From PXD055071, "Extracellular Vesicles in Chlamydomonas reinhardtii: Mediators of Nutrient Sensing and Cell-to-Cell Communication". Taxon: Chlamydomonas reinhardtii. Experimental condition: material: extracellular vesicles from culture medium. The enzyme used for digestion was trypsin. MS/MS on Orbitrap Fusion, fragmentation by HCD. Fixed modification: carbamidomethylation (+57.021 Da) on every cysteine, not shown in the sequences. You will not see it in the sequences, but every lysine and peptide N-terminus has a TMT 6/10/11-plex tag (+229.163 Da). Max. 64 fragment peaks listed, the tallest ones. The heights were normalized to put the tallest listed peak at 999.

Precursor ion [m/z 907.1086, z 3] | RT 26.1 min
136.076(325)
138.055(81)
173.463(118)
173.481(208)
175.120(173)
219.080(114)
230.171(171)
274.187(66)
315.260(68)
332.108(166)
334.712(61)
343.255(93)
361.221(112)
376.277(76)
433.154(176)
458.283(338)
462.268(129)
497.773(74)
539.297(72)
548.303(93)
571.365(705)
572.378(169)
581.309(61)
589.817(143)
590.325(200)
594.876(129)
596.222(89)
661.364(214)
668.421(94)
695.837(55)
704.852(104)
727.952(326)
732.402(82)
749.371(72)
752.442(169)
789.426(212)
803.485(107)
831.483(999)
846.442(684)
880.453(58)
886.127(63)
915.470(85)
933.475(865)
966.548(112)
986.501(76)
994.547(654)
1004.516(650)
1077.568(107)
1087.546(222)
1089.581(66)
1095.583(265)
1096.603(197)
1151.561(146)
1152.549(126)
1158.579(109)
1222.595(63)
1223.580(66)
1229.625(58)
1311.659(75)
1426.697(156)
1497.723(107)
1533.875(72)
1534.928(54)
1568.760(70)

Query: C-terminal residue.
R, that is, arginine.

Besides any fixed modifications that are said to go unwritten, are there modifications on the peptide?
Yes, oxidation on M13.

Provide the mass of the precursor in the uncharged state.
The calculation (m/z − 1.00728) × 3 returns 2718.304 Da.

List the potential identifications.
1) LDLPYYTTDDAAM[+15.9949]ASGGAAQTSVR: 0.99

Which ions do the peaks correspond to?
{"immonium Y": 136.076, "y1": 175.120, "int. AM[+15.9949]": 219.080, "intact tag": 230.171, "y2": 274.187, "a1": 315.260, "int. TDD": 332.108, "b1": 343.255, "y3": 361.221, "int. TTDD": 433.154, "b2": 458.283, "y4": 462.268, "b3": 571.365, "y5": 590.325, "y6": 661.364, "b4": 668.421, "y7": 732.402, "y8": 789.426, "a5": 803.485, "b5": 831.483, "y9": 846.442, "y10-H2O": 915.470, "y10": 933.475, "a6": 966.548, "y11-H2O": 986.501, "b6": 994.547, "y11": 1004.516, "b7-H2O": 1077.568, "y12-CH4SO": 1087.546, "b7": 1095.583, "y12": 1151.561, "y13": 1222.595, "y14-CH4SO": 1229.625, "b9": 1311.659, "b10": 1426.697, "b11": 1497.723, "b12": 1568.760}